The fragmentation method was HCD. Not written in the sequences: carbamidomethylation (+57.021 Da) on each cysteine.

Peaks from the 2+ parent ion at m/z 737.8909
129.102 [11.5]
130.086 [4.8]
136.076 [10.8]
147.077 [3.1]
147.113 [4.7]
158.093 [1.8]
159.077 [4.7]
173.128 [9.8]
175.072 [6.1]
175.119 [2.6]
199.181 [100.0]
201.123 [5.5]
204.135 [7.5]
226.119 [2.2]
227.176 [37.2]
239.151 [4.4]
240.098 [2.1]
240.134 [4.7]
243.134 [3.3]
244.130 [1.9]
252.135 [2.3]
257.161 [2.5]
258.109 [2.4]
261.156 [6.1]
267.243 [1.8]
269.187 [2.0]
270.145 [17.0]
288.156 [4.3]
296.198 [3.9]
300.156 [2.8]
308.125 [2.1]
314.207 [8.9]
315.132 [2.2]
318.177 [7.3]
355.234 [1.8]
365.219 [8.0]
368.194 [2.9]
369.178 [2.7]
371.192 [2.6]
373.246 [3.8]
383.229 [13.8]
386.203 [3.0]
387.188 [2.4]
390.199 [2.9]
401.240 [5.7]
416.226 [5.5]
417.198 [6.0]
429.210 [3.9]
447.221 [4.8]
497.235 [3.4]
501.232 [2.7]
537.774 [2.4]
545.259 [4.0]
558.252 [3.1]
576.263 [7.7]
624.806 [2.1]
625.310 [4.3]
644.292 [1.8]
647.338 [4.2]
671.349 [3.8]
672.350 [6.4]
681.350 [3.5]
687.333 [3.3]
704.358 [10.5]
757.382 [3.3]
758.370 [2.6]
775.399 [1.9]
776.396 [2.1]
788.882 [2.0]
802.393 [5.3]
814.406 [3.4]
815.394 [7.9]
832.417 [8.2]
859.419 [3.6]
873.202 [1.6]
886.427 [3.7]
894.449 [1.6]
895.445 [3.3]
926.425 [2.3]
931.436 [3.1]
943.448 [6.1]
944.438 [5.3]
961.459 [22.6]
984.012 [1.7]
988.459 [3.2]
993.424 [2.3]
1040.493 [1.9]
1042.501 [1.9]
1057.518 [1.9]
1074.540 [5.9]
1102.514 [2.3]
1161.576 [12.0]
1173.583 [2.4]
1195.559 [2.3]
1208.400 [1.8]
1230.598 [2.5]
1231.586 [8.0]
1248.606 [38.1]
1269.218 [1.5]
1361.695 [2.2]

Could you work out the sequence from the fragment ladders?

Since the precursor at m/z 737.8909 has charge 2+, its neutral mass is 1473.767 Da.

The y-ion series, read from the C-terminus, with a start of 19.018 (water plus a proton):
y2 204.135: +185.117 = a gap (could be G + K, in either order)
y3 318.177: +114.042 = N
y4 447.221: +129.044 = E
y5 576.263: +129.042 = E
y6 704.358: +128.095 = K
y7 832.417: +128.059 = Q
y8 961.459: +129.042 = E
y9 1074.540: +113.081 = L/I
y10 1161.576: +87.036 = S
y11 1248.606: +87.030 = S
y12 1361.695: +113.089 = L/I
Beyond the last y ion, up to the whole peptide (MH+): 113.08 = L/I

b ions read from the N-terminal end; the starting point is a proton (1.007):
b2 227.176: +226.169 = perhaps L/I + L/I
b3 314.207: +87.031 = S
b4 401.240: +87.033 = S

So far the sequence reads LLSSLEQKEEN[185.117 Da], with masses in place of the unread parts. I and L are not distinguished.

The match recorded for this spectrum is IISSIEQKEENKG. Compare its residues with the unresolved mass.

185.117 Da is KG, whose residues add up to 185.116.
Its calculated mass is 1473.767 Da, and the precursor gives 1473.767.

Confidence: confident, 99%
What each peak is:
ion	m/z
y2	204.135
y3	318.177
y4	447.221
y5	576.263
y6	704.358
y7	832.417
y8	961.459
y9	1074.540
y9(2+)	537.774
y10	1161.576
y11	1248.606
y11(2+)	624.806
y12	1361.695
y12(2+)	681.350
b2	227.176
b3	314.207
b4	401.240
y4-H2O	429.210
y5-H2O	558.252
y6-NH3	687.333
y7-H2O	814.406
y7-NH3	815.394
y8-H2O	943.448
y8-NH3	944.438
y9-NH3	1057.518
y11-H2O	1230.598
y11-NH3	1231.586
y12-H2O(2+)	672.350
b3-H2O	296.198
b4-H2O	383.229
a2	199.181
a4	373.246
internal-SS-CO	147.077
internal-IS-CO	173.128
internal-SS	175.072
internal-IS	201.123
internal-EQ-H2O	240.098
internal-IE	243.134
internal-QK	257.161
internal-EQ	258.109
internal-ISS-H2O	270.145
internal-ISS	288.156
internal-EQK-H2O	368.194
internal-KEE-H2O	369.178
internal-IEQ	371.192
internal-EQK	386.203
internal-KEE	387.188
internal-SSIE	417.198
internal-KEEN	501.232